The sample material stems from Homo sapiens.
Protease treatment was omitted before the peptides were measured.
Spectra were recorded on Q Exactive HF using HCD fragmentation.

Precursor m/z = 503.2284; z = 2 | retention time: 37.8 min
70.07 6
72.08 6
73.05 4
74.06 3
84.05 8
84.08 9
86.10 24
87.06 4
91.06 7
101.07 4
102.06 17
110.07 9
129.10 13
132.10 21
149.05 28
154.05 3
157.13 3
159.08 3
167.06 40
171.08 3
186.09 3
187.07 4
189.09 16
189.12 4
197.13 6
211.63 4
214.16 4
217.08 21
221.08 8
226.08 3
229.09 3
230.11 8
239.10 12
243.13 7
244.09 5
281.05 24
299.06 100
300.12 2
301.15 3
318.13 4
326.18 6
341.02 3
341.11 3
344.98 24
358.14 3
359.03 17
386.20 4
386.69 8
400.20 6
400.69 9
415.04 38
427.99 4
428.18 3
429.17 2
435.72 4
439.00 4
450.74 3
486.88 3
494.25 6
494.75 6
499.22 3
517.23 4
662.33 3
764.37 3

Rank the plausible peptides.
SETQANNEL
Conf.: very high

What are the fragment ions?
74.06 Imm-T; 84.05 Imm-E-H2O; 86.10 Imm-L/I; 87.06 Imm-N; 101.07 Imm-Q; 102.06 Imm-E; 132.10 y1; 189.09 a2; 217.08 b2; 243.13 y2-H2O; 300.12 b3-H2O; 318.13 b3; 428.18 b4-H2O; 499.22 b5-H2O; 517.23 b5

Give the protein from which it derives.
DNA polymerase delta subunit 3 (POLD3, Q15054), residues 164 to 172.

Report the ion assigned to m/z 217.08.
For m/z 217.08, the assignment is b2: the first 2 residues (SE), charge 1+.

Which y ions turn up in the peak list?
y1.